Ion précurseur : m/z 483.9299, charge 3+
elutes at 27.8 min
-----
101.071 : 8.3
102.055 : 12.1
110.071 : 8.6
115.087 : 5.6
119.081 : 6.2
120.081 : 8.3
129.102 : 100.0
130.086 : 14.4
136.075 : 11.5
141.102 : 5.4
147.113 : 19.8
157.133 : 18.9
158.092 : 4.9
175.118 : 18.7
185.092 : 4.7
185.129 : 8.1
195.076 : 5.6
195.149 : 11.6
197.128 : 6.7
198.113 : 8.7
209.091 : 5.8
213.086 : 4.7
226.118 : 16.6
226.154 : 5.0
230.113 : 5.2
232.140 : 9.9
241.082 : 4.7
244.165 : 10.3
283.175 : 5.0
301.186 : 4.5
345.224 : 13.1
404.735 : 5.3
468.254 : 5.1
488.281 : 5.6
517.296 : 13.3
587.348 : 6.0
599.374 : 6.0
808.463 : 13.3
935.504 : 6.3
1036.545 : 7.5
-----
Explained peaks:
- y1, 175.12
- y3, 488.28
- y4, 587.35
- y8, 935.50
- y8^2, 468.25
- y9, 1036.55
- b2, 185.13
- y1-NH3, 158.09
- a2, 157.13
- Q immonium, 101.07
- H immonium, 110.07
Call: ALTQTGGPHVK[+114.0317]AR (probable)
PTMs: glutarylation on K11
Intensity explained: 22%
Backbone bonds with an ion: 6 of 12
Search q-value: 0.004
Taxon: Mus musculus
Neutral mass: 1448.768 Da
Order not shown by the fragments: A1-L2, T3-Q4, G6-H9, K11-A12

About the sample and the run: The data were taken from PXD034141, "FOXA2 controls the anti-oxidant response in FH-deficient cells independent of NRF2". The sample comes from Mus musculus. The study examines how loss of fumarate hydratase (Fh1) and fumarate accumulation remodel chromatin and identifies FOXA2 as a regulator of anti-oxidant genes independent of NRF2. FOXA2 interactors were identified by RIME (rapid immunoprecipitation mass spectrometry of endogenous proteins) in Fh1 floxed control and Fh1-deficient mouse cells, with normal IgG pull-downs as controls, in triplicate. The sample: strain: Fh1fl/fl cell line; material: cells; genotype: wild type (Fh1 floxed); time: 48 hours culture; extract: RIME immunoprecipitation, on-bead tryptic digest. Enzyme: trypsin. Fragmentation by HCD; spectra measured on Q Exactive HF.